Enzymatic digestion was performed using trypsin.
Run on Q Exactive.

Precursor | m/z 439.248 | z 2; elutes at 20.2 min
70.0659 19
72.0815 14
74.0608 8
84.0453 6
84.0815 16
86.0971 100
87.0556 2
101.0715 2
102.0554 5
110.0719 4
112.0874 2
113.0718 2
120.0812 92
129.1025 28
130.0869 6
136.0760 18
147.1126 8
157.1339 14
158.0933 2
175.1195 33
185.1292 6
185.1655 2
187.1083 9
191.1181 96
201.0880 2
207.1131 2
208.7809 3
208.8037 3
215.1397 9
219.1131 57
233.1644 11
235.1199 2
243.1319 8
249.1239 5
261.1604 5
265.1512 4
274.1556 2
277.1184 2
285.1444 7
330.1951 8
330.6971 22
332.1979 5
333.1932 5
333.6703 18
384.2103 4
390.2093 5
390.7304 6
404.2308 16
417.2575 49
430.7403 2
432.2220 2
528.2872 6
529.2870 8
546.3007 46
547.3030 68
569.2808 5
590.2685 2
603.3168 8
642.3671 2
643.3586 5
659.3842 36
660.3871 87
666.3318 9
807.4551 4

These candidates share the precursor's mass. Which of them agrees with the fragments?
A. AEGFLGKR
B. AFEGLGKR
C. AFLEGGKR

The answer is C.

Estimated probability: 98%
Assigned peaks: y1 175.1195 | y4 417.2575 | y5 546.3007 | y6 659.3842 | y6++ 330.1951 | b2 219.1131 | b3 332.1979 | y1-NH3 158.0933 | y5-H2O 528.2872 | a2 191.1181 | precursor-NH3++ 430.7403 | internal FL-CO 233.1644 | internal FL 261.1604 | E-H2O immonium 84.0453 | K-NH3 immonium 84.0815 | L/I immonium 86.0971 | E immonium 102.0554 | R-NH3 immonium 112.0874 | F immonium 120.0812